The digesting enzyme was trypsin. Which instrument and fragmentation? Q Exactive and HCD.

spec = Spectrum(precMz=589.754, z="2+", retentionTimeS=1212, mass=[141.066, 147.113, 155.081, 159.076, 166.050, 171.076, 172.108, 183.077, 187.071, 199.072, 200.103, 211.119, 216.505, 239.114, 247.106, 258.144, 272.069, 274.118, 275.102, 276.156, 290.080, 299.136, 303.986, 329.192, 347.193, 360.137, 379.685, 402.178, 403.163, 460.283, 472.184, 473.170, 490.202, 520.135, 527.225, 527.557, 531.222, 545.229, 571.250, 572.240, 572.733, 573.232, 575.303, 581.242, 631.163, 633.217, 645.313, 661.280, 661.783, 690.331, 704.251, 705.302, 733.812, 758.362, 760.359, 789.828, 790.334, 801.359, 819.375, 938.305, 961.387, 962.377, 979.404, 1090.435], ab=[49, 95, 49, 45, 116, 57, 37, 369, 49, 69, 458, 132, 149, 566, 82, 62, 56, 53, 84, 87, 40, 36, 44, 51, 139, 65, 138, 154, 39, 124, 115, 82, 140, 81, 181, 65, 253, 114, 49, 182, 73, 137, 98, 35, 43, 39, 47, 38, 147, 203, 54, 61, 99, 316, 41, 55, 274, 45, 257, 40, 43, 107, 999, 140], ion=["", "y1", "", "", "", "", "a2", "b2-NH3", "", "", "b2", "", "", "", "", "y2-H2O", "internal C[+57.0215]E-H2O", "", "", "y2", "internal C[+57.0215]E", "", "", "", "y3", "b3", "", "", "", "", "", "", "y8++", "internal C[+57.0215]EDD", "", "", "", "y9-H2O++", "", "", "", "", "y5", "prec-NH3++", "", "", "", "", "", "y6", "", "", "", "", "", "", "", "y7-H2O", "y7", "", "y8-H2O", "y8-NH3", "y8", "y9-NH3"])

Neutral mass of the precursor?
It comes to 1177.493 Da, via (m/z − 1.00728) × 2.

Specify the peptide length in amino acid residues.
10 residues in total.

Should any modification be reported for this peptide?
The answer is yes: carbamidomethylation on C3.

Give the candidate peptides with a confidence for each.
AQC[+57.0215]EDDLAEK
Chance of being right: 99%

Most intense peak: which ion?
For m/z 979.404, the assignment is y8: the last 8 residues (CEDDLAEK), charge 1+.

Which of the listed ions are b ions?
b2 and b3.

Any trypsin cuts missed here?
Count: 0.